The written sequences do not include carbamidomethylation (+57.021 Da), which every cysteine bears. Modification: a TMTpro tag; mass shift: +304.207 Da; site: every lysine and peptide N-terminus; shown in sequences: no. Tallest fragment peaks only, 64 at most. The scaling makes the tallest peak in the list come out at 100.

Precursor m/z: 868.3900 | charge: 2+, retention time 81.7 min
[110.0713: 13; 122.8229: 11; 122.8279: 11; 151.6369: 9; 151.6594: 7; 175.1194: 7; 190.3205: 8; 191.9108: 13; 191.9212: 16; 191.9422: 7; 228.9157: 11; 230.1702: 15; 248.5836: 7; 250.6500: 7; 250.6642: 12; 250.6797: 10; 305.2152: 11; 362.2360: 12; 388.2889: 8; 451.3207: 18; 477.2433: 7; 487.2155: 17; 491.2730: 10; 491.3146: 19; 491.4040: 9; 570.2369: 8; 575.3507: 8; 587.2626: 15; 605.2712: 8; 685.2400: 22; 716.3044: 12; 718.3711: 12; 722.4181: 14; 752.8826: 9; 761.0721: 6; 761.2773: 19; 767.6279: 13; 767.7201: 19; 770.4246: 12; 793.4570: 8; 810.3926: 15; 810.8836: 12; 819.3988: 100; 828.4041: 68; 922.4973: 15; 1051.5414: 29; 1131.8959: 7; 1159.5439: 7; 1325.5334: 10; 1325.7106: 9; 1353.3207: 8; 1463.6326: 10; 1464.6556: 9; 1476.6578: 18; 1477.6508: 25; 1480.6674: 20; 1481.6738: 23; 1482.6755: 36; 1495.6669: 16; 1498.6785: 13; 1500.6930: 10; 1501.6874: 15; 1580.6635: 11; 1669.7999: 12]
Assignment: GVNFAEEPMRS(+79.97)D
Match probability: 99%
Not ruled out: n/a
Calculated mass: 1734.7609 Da; Intensity explained: 28%; Taxon: Mus musculus; Precursor neutral mass: 1734.765 Da
Marked peaks: 305.2152 cleaved tag | 362.2360 b1 | 575.3507 b3 | 587.2626 y5-98 | 685.2400 y5 | 716.3044 y6-98 | 718.3711 b10(2+) | 722.4181 b4 | 752.8826 b11-98(2+) | 793.4570 b5 | 819.3988 precursor-98(2+) | 922.4973 b6 | 1051.5414 b7

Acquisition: This one is from Mus musculus. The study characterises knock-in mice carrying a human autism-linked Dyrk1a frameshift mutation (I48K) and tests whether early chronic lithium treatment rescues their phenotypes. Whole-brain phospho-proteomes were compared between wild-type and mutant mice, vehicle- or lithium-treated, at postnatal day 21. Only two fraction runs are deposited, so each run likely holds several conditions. Conditions of this sample: material: whole brain; time: postnatal day 21; extract: phosphopeptide immunoaffinity enrichment. Protein digestion was performed with trypsin. Fragmentation was carried out by HCD, with Orbitrap Fusion as the instrument.